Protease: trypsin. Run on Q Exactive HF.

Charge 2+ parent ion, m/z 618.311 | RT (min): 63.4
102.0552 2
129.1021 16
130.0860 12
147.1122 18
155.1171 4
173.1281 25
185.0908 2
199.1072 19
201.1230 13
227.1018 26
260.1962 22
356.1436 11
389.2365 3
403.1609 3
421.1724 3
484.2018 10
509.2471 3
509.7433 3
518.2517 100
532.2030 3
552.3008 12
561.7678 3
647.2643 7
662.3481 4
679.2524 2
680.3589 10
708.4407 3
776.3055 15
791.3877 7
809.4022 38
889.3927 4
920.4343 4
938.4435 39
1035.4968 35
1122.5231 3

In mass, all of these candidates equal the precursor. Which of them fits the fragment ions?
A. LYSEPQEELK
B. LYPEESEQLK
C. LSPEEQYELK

The peptide is LSPEEQYELK (C). The b and y ion matches total 5 for A, 4 for B and 12 for C.

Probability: 99%
Peaks accounted for: 102.0552 E immonium | 129.1021 y1-H2O | 130.0860 y1-NH3 | 147.1122 y1 | 173.1281 a2 | 185.0908 SP internal | 199.1072 PE-CO internal | 201.1230 b2 | 227.1018 PE internal | 260.1962 y2 | 356.1436 PEE internal | 389.2365 y3 | 403.1609 EQY-H2O internal | 421.1724 EQY internal | 484.2018 PEEQ internal | 509.2471 y8-H2O++ | 509.7433 y8-NH3++ | 518.2517 y8++ | 552.3008 y4 | 561.7678 y9++ | 647.2643 PEEQY internal | 662.3481 y5-H2O | 680.3589 y5 | 776.3055 PEEQYE internal | 791.3877 y6-H2O | 809.4022 y6 | 920.4343 y7-H2O | 938.4435 y7 | 1035.4968 y8 | 1122.5231 y9